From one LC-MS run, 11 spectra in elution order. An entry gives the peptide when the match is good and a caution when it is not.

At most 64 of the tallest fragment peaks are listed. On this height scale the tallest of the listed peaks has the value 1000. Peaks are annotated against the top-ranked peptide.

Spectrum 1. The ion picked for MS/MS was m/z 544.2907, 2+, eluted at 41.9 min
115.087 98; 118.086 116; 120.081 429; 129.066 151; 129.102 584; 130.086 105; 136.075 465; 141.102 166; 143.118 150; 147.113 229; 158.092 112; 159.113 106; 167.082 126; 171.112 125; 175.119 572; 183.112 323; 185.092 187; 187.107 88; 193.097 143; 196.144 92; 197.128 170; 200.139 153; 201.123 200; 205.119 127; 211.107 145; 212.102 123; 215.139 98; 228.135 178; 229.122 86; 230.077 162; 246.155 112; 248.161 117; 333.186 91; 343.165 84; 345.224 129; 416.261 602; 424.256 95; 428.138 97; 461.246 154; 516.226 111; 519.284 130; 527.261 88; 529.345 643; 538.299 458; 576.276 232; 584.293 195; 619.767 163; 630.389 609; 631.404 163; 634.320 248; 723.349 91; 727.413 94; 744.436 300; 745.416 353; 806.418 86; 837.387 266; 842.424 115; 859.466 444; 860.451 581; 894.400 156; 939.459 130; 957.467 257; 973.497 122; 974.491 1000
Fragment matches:
* 175.119 = y1
* 246.155 = y2
* 345.224 = y3
* 416.261 = y4
* 529.345 = y5
* 630.389 = y6
* 745.416 = y7
* 860.451 = y8
* 974.491 = y9
* 228.135 = b2
* 343.165 = b3
* 842.424 = b8
* 158.092 = y1-NH3
* 727.413 = y7-H2O
* 957.467 = y9-NH3
* 211.107 = b2-NH3
* 200.139 = a2
* 143.118 = AV-CO internal
* 171.112 = AV internal
* 197.128 = TL-H2O internal
* 215.139 = TL internal
* 230.077 = ND internal
Suggested sequence: INDN[+0.9840]TLAVAR
Conf.: 98%
Mass error: -0.1 ppm
Explained intensity: 45%
Cleavages seen: 9 of 9
Order not fixed by the main ion series: none

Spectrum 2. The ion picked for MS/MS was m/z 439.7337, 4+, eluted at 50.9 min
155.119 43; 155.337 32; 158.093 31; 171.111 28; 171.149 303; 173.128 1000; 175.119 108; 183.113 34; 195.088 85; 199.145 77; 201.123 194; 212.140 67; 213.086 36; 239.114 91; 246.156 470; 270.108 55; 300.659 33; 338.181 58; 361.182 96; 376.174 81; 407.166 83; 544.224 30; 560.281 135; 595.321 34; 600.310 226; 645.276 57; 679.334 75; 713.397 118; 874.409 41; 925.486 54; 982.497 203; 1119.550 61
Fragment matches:
* 175.119 = y1
* 246.156 = y2
* 361.182 = y3
* 600.310 = y6
* 300.659 = y6^2+
* 713.397 = y7
* 982.497 = y10
* 1119.550 = y11
* 560.281 = y11^2+
* 679.334 = y13^2+
* 201.123 = b2
* 158.093 = y1-NH3
* 183.113 = b2-H2O
* 173.128 = a2
* 171.111 = LG internal
* 171.149 = VV-CO internal
* 195.088 = HG internal
* 199.145 = VV internal
* 213.086 = PD internal
* 239.114 = TH internal
* 270.108 = GPD internal
* 338.181 = VTH internal
* 376.174 = THH internal
* 407.166 = HGPD internal
Suggested sequence: TVVVTHHGPDLGS[-18.0106]LDAR
Conf.: 80%
Competing matches: TVVVTHHGPDLGSLD[-18.0106]AR (5%)
Same sequence; the site is what is uncertain.

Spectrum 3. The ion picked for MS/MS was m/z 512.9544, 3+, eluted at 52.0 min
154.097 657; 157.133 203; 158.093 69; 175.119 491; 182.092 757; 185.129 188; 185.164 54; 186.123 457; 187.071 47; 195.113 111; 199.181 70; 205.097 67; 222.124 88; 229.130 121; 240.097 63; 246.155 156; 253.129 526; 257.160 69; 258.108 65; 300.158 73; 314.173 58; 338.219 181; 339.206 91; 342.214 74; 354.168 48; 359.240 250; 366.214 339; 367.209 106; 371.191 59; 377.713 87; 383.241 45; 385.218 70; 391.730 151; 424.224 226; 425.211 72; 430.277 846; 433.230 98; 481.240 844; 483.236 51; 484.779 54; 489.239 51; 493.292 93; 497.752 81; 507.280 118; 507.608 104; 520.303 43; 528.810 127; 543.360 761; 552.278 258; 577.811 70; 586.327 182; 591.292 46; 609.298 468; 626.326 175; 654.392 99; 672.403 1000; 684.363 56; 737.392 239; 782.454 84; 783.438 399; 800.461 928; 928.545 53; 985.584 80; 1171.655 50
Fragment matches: no ion series assigned
Suggested sequence: unknown

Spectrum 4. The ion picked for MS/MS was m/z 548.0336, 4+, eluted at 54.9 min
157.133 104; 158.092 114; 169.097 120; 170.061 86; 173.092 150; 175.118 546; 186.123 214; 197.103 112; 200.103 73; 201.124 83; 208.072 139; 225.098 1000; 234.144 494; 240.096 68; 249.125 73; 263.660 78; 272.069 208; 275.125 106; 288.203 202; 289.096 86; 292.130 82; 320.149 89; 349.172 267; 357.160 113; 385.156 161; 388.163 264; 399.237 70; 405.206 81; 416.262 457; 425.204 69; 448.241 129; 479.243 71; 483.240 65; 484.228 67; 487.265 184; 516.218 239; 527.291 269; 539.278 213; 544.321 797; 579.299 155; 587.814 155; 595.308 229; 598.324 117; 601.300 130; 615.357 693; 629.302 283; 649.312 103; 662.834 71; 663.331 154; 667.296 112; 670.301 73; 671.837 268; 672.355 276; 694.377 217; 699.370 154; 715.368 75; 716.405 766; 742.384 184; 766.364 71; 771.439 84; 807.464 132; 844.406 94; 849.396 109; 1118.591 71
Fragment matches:
* 175.118 = y1
* 288.203 = y2
* 416.262 = y3
* 544.321 = y4
* 615.357 = y5
* 716.405 = y6
* 483.240 = y12^3+
* 225.098 = b2
* 388.163 = b3
* 516.218 = b4
* 629.302 = b5
* 742.384 = b6
* 579.299 = b9^2+
* 671.837 = b11^2+
* 158.092 = y1-NH3
* 399.237 = y3-NH3
* 527.291 = y4-NH3
* 598.324 = y5-NH3
* 699.370 = y6-NH3
* 715.368 = y12-H2O^2+
* 662.834 = b11-H2O^2+
* 663.331 = b11-NH3^2+
* 197.103 = a2
* 173.092 = TA internal
* 200.103 = AQ internal
* 292.130 = YQ internal
Suggested sequence: SHYQLLK[+57.0215]TEQGMTAQQLR
Conf.: 70%

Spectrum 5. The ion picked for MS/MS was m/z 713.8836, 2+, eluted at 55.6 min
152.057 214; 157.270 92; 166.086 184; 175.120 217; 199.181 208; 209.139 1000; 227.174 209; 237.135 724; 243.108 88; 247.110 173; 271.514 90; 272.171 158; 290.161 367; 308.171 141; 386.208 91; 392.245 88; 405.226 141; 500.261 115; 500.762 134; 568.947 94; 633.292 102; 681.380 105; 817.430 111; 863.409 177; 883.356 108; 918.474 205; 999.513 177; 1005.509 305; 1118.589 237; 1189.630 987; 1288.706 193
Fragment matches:
* 175.120 = y1
* 272.171 = y2
* 386.208 = y3
* 500.261 = y4
* 817.430 = y7
* 918.474 = y8
* 1005.509 = y9
* 1118.589 = y10
* 1189.630 = y11
* 1288.706 = y12
* 237.135 = b2
* 308.171 = b3
* 290.161 = b3-H2O
* 209.139 = a2
Suggested sequence: HVALSTFAVNNPR as its M+1 isotope
Conf.: 99%
Explained intensity: 67%
Cleavages seen: 10 of 12
Order not fixed by the main ion series: F7-V9

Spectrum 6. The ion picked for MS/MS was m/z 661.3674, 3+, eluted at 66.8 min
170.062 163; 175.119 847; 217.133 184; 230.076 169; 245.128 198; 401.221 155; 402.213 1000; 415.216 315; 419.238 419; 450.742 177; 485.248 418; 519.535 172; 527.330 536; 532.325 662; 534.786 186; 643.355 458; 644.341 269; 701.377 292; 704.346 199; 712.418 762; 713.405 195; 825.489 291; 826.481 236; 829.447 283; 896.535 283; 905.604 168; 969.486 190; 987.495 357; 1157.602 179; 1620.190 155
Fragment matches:
* 175.119 = y1
* 527.330 = y5
* 712.418 = y7
* 825.489 = y8
* 896.535 = y9
* 701.377 = b6
* 829.447 = b7
* 415.216 = b7^2+
* 450.742 = b8^2+
* 987.495 = b9
* 1157.602 = b11
* 969.486 = b9-H2O
* 485.248 = b9-H2O^2+
* 534.786 = b10-H2O^2+
Suggested sequence: IPH[+57.0215]PAQQASVALGQPAIAR
Conf.: 45%
Competing matches: [+57.0215]-IPHPAQQASVALGQPAIAR (20%)
Same sequence; the site is what is uncertain.

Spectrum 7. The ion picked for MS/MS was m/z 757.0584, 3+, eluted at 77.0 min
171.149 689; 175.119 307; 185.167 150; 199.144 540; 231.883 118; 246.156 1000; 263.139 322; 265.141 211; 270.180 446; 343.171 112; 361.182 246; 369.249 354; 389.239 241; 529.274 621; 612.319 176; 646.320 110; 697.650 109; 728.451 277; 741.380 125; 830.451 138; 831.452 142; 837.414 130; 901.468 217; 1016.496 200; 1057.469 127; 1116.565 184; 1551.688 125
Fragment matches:
* 175.119 = y1
* 246.156 = y2
* 361.182 = y3
* 529.274 = y5
* 265.141 = y5^2+
* 830.451 = y8
* 901.468 = y9
* 1016.496 = y10
* 199.144 = b2
* 343.171 = y3-H2O
* 171.149 = a2
* 831.452 = y8 M+1
Suggested sequence: VVITSQNHGFAVDASTLPAN[+0.9840]AR
Conf.: 90%
Mass error: +1.5 ppm
Explained intensity: 60%
Cleavages seen: 8 of 21
Order not fixed by the main ion series: I3-V12, S15-L17, P18-A19

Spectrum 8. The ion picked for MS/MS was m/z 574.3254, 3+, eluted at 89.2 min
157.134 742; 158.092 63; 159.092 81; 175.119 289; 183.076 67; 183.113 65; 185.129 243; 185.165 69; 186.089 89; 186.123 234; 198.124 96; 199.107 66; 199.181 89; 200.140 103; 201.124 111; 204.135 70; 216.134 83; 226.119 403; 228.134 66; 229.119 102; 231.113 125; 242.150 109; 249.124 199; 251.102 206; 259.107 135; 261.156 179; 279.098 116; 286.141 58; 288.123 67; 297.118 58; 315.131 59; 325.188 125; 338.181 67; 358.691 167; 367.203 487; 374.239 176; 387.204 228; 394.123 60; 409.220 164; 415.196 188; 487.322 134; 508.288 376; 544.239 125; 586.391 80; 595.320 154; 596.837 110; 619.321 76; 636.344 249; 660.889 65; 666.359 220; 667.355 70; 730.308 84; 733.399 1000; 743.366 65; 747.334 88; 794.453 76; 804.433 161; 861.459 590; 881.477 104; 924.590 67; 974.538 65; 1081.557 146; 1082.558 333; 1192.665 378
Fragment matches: no ion series assigned
Suggested sequence: no reliable match

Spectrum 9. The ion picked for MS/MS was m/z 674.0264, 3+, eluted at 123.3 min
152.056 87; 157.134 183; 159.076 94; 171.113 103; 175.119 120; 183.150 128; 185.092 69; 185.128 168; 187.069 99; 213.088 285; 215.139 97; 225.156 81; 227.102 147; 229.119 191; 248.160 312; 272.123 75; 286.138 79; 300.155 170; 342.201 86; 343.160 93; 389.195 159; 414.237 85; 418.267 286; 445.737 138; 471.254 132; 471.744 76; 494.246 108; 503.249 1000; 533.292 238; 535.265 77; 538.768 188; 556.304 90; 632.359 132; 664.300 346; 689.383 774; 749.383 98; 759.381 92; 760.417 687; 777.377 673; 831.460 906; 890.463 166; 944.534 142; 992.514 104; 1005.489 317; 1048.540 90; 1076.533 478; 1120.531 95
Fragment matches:
* 248.160 = y2
* 418.267 = y4
* 533.292 = y5
* 632.359 = y6
* 689.383 = y7
* 760.417 = y8
* 831.460 = y9
* 944.534 = y10
* 535.265 = b4
* 664.300 = b5
* 777.377 = b6
* 389.195 = b6^2+
* 890.463 = b7
* 445.737 = b7^2+
* 1005.489 = b8
* 503.249 = b8^2+
* 1076.533 = b9
* 538.768 = b9^2+
* 185.092 = b2-CH4SO
* 471.254 = b4-CH4SO
* 759.381 = b6-H2O
* 494.246 = b8-H2O^2+
* 749.383 = a6
* 1048.540 = a9
* 157.134 = AI-CO internal
* 159.076 = DA-CO internal
* 171.113 = GL internal
* 185.128 = AI internal
* 187.069 = DA internal
* 215.139 = LT internal
* 229.119 = ID internal
* 272.123 = GVD internal
* 286.138 = DGL internal
* 300.155 = IDA internal
* 342.201 = LID internal
* 343.160 = AGVD internal
Suggested sequence: M[+15.9949]TK[+57.0215]TELIDAIAAGVDGLTK
Conf.: 60%
Competing matches: [+57.0215]-M[+15.9949]TKTELIDAIAAGVDGLTK (10%)
Same sequence; the site is what is uncertain.

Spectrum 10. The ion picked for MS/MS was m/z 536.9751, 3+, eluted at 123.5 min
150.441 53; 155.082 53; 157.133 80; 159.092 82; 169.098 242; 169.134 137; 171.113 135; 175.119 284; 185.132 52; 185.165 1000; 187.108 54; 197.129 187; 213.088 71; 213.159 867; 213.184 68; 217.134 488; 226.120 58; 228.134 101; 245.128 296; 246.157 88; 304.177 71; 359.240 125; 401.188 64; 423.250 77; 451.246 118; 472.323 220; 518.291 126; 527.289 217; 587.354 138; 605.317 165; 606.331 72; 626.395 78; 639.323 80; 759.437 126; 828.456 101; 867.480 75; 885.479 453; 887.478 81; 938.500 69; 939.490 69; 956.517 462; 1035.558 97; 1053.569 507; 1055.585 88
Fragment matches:
* 175.119 = y1
* 246.157 = y2
* 359.240 = y3
* 472.323 = y4
* 587.354 = y5
* 828.456 = y8
* 885.479 = y9
* 956.517 = y10
* 1053.569 = y11
* 527.289 = y11^2+
* 213.159 = b2
* 938.500 = y10-H2O
* 939.490 = y10-NH3
* 1035.558 = y11-H2O
* 185.165 = a2
* 169.098 = PA internal
* 169.134 = VP-CO internal
* 197.129 = VP internal
* 217.134 = PF-CO internal
* 226.120 = PAG internal
* 245.128 = PF internal
Suggested sequence: LVVPFPAGGT[-18.0106]TDILAR
Conf.: 45%
Competing matches: LVVPFPAGGTT[-18.0106]DILAR (45%)
Same sequence; the site is what is uncertain.

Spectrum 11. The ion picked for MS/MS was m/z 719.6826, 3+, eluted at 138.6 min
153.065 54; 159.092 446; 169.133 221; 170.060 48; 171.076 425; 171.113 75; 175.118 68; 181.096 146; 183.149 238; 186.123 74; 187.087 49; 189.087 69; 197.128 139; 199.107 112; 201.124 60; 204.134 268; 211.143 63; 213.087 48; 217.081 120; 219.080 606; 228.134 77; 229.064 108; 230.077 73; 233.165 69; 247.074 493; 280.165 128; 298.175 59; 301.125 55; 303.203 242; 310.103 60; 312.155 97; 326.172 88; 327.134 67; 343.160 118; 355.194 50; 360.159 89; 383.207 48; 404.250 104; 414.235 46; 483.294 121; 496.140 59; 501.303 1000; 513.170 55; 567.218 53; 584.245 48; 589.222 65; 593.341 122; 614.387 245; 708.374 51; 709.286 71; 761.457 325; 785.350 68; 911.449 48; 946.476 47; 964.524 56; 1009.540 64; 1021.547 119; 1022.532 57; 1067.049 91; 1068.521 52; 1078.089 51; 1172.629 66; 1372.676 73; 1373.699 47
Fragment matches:
* 204.134 = y2
* 303.203 = y3
* 404.250 = y4
* 501.303 = y5
* 614.387 = y6
* 761.457 = y7
* 247.074 = b2
* 360.159 = b3
* 589.222 = b5
* 785.350 = b7
* 186.123 = y2-H2O
* 483.294 = y5-H2O
* 229.064 = b2-H2O
* 219.080 = a2
* 169.133 = PV-CO internal
* 171.113 = PT-CO internal
* 181.096 = PT-H2O internal
* 183.149 = LP-CO internal
* 197.128 = PV internal
* 199.107 = PT internal
* 201.124 = TV internal
* 211.143 = LP internal
* 213.087 = DP internal
* 228.134 = IN internal
* 230.077 = ND internal
* 280.165 = PTV-H2O internal
* 298.175 = PTV internal
* 312.155 = DPV internal
* 343.160 = IND internal
* 355.194 = PTVG internal
* 383.207 = PVW internal
* 513.170 = WNN[-17.0265]D internal
* 159.092 = immonium W
Suggested sequence: DMINDPVWNN[-17.0265]DVFLPTVGK
Conf.: 35%
Competing matches: DMINDPVWN[-17.0265]NDVFLPTVGK (35%)
Same sequence; the site is what is uncertain.

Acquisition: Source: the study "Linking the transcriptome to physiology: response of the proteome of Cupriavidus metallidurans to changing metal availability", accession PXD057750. Origin (species): Cupriavidus metallidurans CH34. Conditions of this sample: medium: Tris-buffered mineral salt medium with sodium gluconate. Protease: trypsin. Which instrument and fragmentation? Orbitrap Exploris 480 and HCD.